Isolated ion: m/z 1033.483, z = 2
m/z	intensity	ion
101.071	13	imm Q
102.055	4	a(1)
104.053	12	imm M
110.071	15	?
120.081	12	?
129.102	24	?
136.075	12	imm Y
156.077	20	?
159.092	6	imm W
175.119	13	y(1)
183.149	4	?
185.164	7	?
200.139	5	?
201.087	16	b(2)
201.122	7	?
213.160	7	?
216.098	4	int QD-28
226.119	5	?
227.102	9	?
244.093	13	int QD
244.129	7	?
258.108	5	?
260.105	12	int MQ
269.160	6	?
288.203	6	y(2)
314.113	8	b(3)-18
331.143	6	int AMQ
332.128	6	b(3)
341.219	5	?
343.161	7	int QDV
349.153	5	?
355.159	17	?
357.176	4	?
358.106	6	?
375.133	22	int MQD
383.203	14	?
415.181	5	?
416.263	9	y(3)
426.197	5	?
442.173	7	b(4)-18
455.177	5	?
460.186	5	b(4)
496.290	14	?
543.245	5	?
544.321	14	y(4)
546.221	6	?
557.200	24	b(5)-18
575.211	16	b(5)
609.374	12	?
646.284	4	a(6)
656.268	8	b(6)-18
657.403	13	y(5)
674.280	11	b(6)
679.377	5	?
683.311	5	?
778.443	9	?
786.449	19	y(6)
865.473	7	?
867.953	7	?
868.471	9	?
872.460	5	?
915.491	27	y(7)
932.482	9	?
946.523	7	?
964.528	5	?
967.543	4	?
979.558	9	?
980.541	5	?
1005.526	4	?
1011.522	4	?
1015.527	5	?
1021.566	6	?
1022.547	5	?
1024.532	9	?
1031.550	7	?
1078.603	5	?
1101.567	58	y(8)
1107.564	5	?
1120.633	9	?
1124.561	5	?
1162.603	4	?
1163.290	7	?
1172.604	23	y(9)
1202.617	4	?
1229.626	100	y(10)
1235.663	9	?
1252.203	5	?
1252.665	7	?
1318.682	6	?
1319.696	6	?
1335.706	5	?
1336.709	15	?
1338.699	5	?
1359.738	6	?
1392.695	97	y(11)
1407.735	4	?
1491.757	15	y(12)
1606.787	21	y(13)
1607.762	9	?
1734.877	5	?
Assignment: EAMQDVYGAWEELQQLR
Probability: 99%
Other candidates: none
Elemental formula: C90H136N24O30S; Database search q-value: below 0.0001; Source protein: Tetratricopeptide repeat protein (Amuc_0965, B2UQR2); Protein positions: 530-546; Observed mass: 2064.951 Da
Further peaks fit a co-eluting peptide: VILTDHVSVGVDTPEQAEQVEQILLNIH [z=3] - y(1) 156.077, b(2) 213.160, y(2) 269.160, y(3) 383.203, y(4) 496.290, y(5) 609.374, b(6) 679.377, b(7) 778.443, b(8) 865.473, y(8) 979.558, b(10) 1021.566, b(11) 1120.633, b(12) 1235.663, b(13) 1336.709

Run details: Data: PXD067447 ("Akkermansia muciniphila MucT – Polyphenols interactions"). Organism(s): Akkermansia muciniphila ATCC BAA-835. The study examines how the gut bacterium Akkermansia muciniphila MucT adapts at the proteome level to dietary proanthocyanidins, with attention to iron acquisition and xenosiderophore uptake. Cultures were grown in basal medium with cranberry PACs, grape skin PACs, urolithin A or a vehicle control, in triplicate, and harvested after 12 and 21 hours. The peptides result from digestion with trypsin. Instrument: Orbitrap Exploris 480, HCD.